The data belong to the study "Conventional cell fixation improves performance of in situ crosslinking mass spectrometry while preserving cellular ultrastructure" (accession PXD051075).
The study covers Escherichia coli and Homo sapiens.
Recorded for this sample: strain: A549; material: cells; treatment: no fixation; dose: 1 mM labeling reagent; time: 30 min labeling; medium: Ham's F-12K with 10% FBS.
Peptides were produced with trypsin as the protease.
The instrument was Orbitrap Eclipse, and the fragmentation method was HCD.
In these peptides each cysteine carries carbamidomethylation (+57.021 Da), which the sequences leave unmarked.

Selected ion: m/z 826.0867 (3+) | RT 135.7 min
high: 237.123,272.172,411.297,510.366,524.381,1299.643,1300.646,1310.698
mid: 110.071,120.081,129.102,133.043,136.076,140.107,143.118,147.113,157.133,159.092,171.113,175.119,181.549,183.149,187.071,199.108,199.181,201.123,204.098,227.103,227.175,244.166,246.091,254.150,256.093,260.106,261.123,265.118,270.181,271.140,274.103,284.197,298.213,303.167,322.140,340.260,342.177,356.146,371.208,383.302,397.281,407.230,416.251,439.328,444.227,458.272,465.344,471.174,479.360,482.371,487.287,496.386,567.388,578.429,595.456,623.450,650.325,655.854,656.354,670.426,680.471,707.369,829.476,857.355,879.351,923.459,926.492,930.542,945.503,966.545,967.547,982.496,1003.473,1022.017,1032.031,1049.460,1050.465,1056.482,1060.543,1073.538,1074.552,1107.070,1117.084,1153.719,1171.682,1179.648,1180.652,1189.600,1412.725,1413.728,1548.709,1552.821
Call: TYGLWK(prop)CVLPEEDSGELAKPK
Confidence: tentative, 40%
Other possibilities: nothing close
Measured neutral mass: 2475.238 Da
Peak assignments:
129.10 → y(1)-H2O+
133.04 → imm C(cam)
136.08 → imm Y
147.11 → y(1)+
159.09 → imm W
237.12 → a(2)+
244.17 → y(2)+
265.12 → b(2)+
270.18 → y(5)-NH3++
322.14 → b(3)+
650.33 → y(12)++
829.48 → y(8)+
926.49 → y(9)-H2O+
1073.54 → y(10)+
1299.64 → y(12)+
1300.65 → y(12)+ isotope
1412.73 → y(13)+
1413.73 → y(13)+ isotope